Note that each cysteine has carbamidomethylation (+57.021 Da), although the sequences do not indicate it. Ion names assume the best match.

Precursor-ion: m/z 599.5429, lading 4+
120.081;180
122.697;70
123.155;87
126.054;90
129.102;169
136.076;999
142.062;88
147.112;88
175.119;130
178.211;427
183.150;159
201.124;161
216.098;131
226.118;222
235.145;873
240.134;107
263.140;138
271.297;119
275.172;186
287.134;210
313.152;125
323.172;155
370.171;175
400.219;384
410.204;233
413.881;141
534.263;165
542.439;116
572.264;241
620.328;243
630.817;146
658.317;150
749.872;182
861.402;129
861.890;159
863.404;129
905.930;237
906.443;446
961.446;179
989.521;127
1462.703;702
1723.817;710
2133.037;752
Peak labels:
F immonium 120.08
y1-H2O 129.10
Y immonium 136.08
y1 147.11
internal-QS 216.10
internal-PQ 226.12
a2 235.15
b2 263.14
y2 275.17
internal-PQS 313.15
internal-PPQ 323.17
internal-PPQS 410.20
y10^3 413.88
y4 572.26
y10^2 620.33
y15^2 905.93
y16-NH3^2 961.45
y14 1723.82
y18 2133.04
Proposed peptide: VYPPQSPEEEPRPAFVCHQK
Estimated confidence: highly likely, 90%
Chemical formula: C107H159N29O32S
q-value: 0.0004
Observed mass: 2394.142 Da
Stretches of unproven order: V1-Y2, P3-Q5, P7-E10, P11-V16, C17-H18

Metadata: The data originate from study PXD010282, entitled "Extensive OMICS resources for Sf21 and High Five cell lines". The study's record names Spodoptera frugiperda and Trichoplusia ni. Sample conditions: strain: High Five; material: cells; extract: tryptic peptides, high pH reversed-phase prefractionated; method: MaxQuant Andromeda peak list, HCD FTMS. The sample was digested using trypsin. Note that fragments of known charge are reported as if singly charged.